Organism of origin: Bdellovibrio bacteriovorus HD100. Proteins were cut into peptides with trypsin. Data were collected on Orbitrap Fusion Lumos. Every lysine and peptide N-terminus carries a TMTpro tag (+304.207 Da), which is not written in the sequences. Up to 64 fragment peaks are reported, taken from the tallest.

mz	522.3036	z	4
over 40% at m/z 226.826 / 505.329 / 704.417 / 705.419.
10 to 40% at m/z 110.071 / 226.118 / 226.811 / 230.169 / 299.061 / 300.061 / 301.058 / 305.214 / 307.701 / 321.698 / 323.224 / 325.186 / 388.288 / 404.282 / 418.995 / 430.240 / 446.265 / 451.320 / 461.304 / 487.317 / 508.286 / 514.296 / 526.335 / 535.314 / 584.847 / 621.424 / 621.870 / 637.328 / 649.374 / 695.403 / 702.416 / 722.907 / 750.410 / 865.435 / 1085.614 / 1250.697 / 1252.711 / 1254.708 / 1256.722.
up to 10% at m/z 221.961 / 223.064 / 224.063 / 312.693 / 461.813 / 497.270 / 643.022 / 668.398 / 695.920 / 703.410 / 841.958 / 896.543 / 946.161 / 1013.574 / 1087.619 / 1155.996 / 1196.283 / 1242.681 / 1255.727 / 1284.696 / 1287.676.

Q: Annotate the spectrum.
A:
  508.286 y4
  637.328 y5
  750.410 y6
  865.435 y7
  649.374 y8^2
  722.907 y9^2
  841.958 y11^2
  404.282 b1
  505.329 b2
  321.698 b3^2
  446.265 b6^3
  487.317 b2-H2O
  312.693 b3-H2O^2
  695.403 int FKD
  110.071 H immonium
  305.214 tag ion

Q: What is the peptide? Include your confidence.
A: VTHFKDIEVYAR (99%)

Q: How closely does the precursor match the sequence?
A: Referenced to the computed m/z of 522.3040, the error is -0.7 ppm.

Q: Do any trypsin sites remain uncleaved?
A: The count is 1, after K5.

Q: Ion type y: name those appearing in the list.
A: y4, y5, y6, y7, y8, y9 and y11.